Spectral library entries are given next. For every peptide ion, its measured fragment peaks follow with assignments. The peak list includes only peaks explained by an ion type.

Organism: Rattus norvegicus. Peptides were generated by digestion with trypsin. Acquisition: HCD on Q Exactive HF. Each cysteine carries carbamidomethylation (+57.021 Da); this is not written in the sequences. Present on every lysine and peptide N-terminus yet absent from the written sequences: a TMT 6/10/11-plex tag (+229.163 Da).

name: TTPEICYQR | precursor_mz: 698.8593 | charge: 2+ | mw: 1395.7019
mz & Relative & label \\
230.1704 & 100 & tag ion \\
965.4518 & 56 & y7 \\
175.1194 & 56 & y1 \\
331.2178 & 46 & b1 \\
658.3621 & 43 & b4 \\
432.2661 & 42 & b2 \\
771.4439 & 33 & b5 \\
1066.5031 & 25 & y8 \\
136.0759 & 23 & Imm-Y \\
931.4776 & 23 & b6 \\
739.3535 & 22 & y5 \\
690.3602 & 21 & parent-H2O²⁺ isotope \\
689.8559 & 20 & parent-H2O²⁺ \\
133.0432 & 17 & Imm-C(cam) \\
286.1510 & 14 & y2-NH3 \\
303.2236 & 12 & a1 \\
1094.5374 & 11 & b7 \\
Probability: 0.99

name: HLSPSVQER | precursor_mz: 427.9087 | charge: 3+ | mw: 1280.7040
mz & Relative & label \\
367.2294 & 100 & b1 \\
230.1707 & 85 & tag ion \\
110.0717 & 71 & Imm-H \\
175.1193 & 67 & y1 \\
715.3762 & 52 & y6 \\
618.3215 & 51 & y5 \\
284.1764 & 35 & b3²⁺ \\
567.3488 & 26 & b3 \\
531.2903 & 21 & y4 \\
358.1904 & 21 & y6²⁺ \\
697.3574 & 20 & y6-H2O \\
432.2165 & 19 & y3 \\
480.3162 & 19 & b2 \\
481.2675 & 14 & b7-NH3²⁺ \\
112.0875 & 13 & Imm-R-NH3 \\
158.0925 & 13 & y1-NH3 \\
339.2339 & 12 & a1 \\
275.1708 & 12 & b3-H2O²⁺ \\
Probability: 0.99